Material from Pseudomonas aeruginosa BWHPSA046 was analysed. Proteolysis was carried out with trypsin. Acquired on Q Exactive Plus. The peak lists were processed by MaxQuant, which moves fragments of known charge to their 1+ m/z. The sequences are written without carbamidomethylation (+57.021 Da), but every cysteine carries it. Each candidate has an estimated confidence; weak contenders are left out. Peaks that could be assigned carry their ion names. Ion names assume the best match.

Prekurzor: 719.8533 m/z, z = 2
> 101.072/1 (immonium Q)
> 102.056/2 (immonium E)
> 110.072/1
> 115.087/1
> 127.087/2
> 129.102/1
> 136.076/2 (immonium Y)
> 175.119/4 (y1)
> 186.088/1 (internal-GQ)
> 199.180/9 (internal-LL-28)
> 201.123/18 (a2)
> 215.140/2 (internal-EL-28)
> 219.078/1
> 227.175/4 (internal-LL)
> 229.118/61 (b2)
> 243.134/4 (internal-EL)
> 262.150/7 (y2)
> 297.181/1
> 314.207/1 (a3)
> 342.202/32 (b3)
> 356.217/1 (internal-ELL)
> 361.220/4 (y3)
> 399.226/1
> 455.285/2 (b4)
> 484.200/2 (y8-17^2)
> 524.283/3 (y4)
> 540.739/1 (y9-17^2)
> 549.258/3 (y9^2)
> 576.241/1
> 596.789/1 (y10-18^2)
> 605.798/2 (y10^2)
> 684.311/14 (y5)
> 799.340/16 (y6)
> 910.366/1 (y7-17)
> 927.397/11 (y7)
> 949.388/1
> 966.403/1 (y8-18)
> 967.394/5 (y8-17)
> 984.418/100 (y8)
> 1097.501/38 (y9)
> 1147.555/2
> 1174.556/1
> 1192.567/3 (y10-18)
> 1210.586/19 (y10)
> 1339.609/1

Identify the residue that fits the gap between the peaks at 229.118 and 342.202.
The spacing comes out at 113.084. That corresponds to leucine or isoleucine (L/I), residue mass 113.084.

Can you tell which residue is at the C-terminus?
Residue: arginine (R).

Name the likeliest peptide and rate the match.
VELLGQDCYVSR
Estimated probability: 0.99
Lower-ranked matches: n/a